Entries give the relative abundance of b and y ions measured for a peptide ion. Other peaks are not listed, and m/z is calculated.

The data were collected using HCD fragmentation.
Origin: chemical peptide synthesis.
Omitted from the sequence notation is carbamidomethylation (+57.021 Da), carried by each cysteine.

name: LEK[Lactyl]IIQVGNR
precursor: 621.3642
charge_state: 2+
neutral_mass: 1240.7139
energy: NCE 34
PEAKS
175.119 : 0.08 y(1), 243.134 : 0.11 b(2), 289.162 : 0.02 y(2), 343.701 : 0.01 y(6)++, 346.183 : 0.25 y(3), 443.250 : 0.65 b(3)
445.252 : 0.24 y(4), 500.301 : 0.03 y(8)++, 556.334 : 0.08 b(4), 573.310 : 0.42 y(5), 669.418 : 0.01 b(5), 686.394 : 1.00 y(6)
797.477 : 0.01 b(6), 799.478 : 0.75 y(7), 999.595 : 0.51 y(8), 1128.637 : 0.08 y(9)

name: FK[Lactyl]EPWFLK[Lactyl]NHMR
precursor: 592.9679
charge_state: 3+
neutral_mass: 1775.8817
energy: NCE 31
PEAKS
175.119 : 0.99 y(1), 306.159 : 0.36 y(2), 348.192 : 1.00 b(2), 379.192 : 0.20 y(5)++, 380.687 : 0.03 b(5)++, 435.734 : 0.23 y(6)++
443.218 : 0.21 y(3), 454.221 : 0.08 b(6)++, 509.269 : 0.45 y(7)++, 557.261 : 0.65 y(4), 602.308 : 0.38 y(8)++, 610.821 : 0.04 b(8)++
650.835 : 0.59 y(9)++, 715.356 : 0.11 y(10)++, 757.377 : 0.69 y(5), 760.366 : 0.20 b(5), 801.892 : 0.05 b(11)++, 870.461 : 0.71 y(6)
907.435 : 0.08 b(6), 1017.530 : 0.71 y(7), 1020.519 : 0.08 b(7), 1203.609 : 0.21 y(8), 1300.662 : 0.19 y(9), 1429.704 : 0.01 y(10)

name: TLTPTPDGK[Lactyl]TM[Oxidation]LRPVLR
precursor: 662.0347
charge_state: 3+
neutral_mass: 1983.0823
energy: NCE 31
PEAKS
175.119 : 0.27 y(1), 215.139 : 1.00 b(2), 288.203 : 0.05 y(2), 316.187 : 0.26 b(3), 484.324 : 0.03 y(4), 492.256 : 0.01 b(9)++
501.300 : 0.06 y(8)++, 601.358 : 0.02 y(9)++, 629.869 : 0.37 y(10)++, 687.382 : 0.11 y(11)++, 726.367 : 0.01 b(7), 735.909 : 0.65 y(12)++
786.432 : 0.18 y(13)++, 799.416 : 0.01 b(14)++, 834.959 : 0.69 y(14)++, 848.951 : 0.01 b(15)++, 885.483 : 0.23 y(15)++, 900.545 : 0.01 y(7)
983.504 : 0.02 b(9)

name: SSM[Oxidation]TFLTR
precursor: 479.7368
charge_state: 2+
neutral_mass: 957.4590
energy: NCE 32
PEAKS
175.071 : 0.35 b(2), 175.119 : 0.25 y(1), 268.663 : 0.02 y(4)++, 276.167 : 0.29 y(2), 322.107 : 0.08 b(3), 389.251 : 0.42 y(3)
392.705 : 0.11 y(6)++, 423.154 : 0.04 b(4), 436.221 : 0.05 y(7)++, 536.319 : 0.59 y(4), 570.223 : 0.01 b(5), 637.367 : 1.00 y(5)
683.307 : 0.01 b(6), 784.402 : 0.25 y(6), 871.434 : 0.02 y(7)

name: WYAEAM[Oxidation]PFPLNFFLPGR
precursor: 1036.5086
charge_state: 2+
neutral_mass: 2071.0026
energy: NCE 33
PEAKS
175.119 : 0.09 y(1), 232.140 : 0.03 y(2), 329.193 : 0.43 y(3), 350.150 : 0.13 b(2), 421.187 : 0.10 b(3), 442.277 : 0.10 y(4)
530.801 : 0.03 y(9)++, 550.230 : 0.02 b(4), 589.346 : 0.07 y(5), 621.267 : 0.04 b(5), 652.861 : 0.01 y(11)++, 736.414 : 0.06 y(6)
768.302 : 0.02 b(6), 850.457 : 0.07 y(7), 963.541 : 0.02 y(8), 1060.594 : 0.41 y(9), 1207.662 : 0.07 y(10), 1304.715 : 1.00 y(11)
1451.750 : 0.05 y(12), 1522.787 : 0.05 y(13), 1651.830 : 0.02 y(14), 1722.867 : 0.01 y(15)

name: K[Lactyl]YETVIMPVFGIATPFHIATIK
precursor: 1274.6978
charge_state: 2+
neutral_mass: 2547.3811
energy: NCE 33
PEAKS
147.113 : 0.26 y(1), 364.187 : 0.86 b(2), 493.229 : 0.89 b(3), 926.546 : 0.64 y(8), 1611.926 : 1.00 y(15)

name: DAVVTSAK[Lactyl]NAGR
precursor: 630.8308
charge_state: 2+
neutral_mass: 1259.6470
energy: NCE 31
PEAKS
175.119 : 0.20 y(1), 187.071 : 0.64 b(2), 232.140 : 0.08 y(2), 286.140 : 1.00 b(3), 303.178 : 0.04 y(3), 385.208 : 0.11 b(4)
388.206 : 0.05 y(7)++, 417.220 : 0.16 y(4), 438.730 : 0.04 y(8)++, 486.256 : 0.03 b(5), 488.265 : 0.03 y(9)++, 537.799 : 0.01 y(10)++
573.288 : 0.02 b(6), 617.337 : 0.18 y(5), 688.374 : 0.16 y(6), 775.406 : 0.44 y(7), 844.441 : 0.01 b(8), 876.453 : 0.94 y(8)
975.522 : 0.53 y(9), 1029.521 : 0.01 b(10), 1074.590 : 0.06 y(10), 1086.543 : 0.01 b(11)

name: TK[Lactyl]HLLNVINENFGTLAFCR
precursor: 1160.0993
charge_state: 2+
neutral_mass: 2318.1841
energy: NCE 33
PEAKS
175.119 : 0.12 y(1), 302.171 : 0.16 b(2), 439.230 : 1.00 b(3), 552.314 : 0.32 b(4), 553.322 : 0.08 b(9)++, 665.398 : 0.20 b(5)
779.441 : 0.16 b(6), 824.408 : 0.03 y(7), 878.509 : 0.15 b(7), 991.594 : 0.04 b(8)